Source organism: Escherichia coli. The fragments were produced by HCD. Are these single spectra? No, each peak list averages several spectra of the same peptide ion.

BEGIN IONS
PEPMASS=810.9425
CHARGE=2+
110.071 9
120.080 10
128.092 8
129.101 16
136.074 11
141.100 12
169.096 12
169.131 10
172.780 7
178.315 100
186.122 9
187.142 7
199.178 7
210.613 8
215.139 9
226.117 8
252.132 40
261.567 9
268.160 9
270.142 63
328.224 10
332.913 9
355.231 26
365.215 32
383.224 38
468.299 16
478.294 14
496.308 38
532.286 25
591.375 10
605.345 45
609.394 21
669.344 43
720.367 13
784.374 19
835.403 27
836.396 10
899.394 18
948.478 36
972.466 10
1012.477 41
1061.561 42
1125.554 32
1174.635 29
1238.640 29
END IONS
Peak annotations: 532.286: y4, 669.344: y5 +H, 784.374: y6 +D, 899.394: y7 +D, 1012.477: y8 +I, 1125.554: y9 +L, 1238.640: y10 +L, 169.096: b2 +PA, 270.142: b3 +T, 383.224: b4 +I, 496.308: b5 +L, 609.394: b6 +L, 605.345: y5-CH4SO, 720.367: y6-CH4SO, 835.403: y7-CH4SO, 948.478: y8-CH4SO, 1061.561: y9-CH4SO, 1174.635: y10-CH4SO, 252.132: b3-H2O, 365.215: b4-H2O, 478.294: b5-H2O, 591.375: b6-H2O, 141.100: a2, 355.231: a4, 187.142: TI-CO internal, 215.139: TI internal, 328.224: TIL internal, 110.071: imm. H, 836.396: y7-CH4SO 13C
Proposed sequence: PATILLIDDHPM(ox)LR
Confidence: firm
Modified residues: oxidation on M12; Molecular formula: C72H121N19O21S; Calculated mass: 1619.8705 Da; Cleavages seen: 9 of 13; Protein match: Nitrate/nitrite response regulator protein NarL (narL, P0AF28); Species: Escherichia coli